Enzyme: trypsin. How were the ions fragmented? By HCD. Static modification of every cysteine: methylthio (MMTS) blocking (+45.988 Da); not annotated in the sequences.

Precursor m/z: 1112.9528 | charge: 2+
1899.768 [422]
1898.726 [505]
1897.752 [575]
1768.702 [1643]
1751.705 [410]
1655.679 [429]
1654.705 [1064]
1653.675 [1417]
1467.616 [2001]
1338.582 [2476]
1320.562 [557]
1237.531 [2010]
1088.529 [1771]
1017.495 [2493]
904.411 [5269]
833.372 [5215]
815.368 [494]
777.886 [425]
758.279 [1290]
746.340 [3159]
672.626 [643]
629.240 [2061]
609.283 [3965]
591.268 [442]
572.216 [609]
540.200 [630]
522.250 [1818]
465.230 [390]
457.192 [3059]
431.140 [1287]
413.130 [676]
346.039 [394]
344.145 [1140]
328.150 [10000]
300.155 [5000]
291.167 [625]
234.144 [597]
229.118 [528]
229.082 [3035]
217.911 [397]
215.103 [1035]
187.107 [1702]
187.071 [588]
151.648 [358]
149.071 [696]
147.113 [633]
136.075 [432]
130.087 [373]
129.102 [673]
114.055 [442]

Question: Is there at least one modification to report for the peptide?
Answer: Yes, modified as follows: acetylation on the N-terminus.

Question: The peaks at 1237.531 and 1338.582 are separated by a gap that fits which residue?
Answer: The interval measures 101.051 and matches threonine (T), residue mass 101.048.

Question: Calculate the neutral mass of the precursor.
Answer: Neutral mass = 2 × (m/z − 1.00728) = 2223.891 Da.

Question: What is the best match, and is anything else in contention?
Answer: {"[Acetyl]-ADVEDGEETCALASHSGSSGSK": "99%"}

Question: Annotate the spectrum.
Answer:
- 147.11: y1
- 234.14: y2
- 291.17: y3
- 465.23: y5
- 522.25: y6
- 609.28: y7
- 746.34: y8
- 833.37: y9
- 904.41: y10
- 1017.50: y11
- 1088.53: y12
- 1237.53: y13
- 1338.58: y14
- 1467.62: y15
- 1653.68: y17
- 1768.70: y18
- 1897.75: y19
- 114.06: b1
- 229.08: b2
- 328.15: b3
- 457.19: b4
- 572.22: b5
- 629.24: b6
- 758.28: b7
- 129.10: y1-H2O
- 130.09: y1-NH3
- 591.27: y7-H2O
- 815.37: y9-H2O
- 1320.56: y14-H2O
- 300.16: a3
- 187.07: int(GE)
- 187.11: int(DV-CO)
- 215.10: int(DV)
- 229.12: int(VE)
- 344.15: int(DVE)
- 431.14: int(EDGE)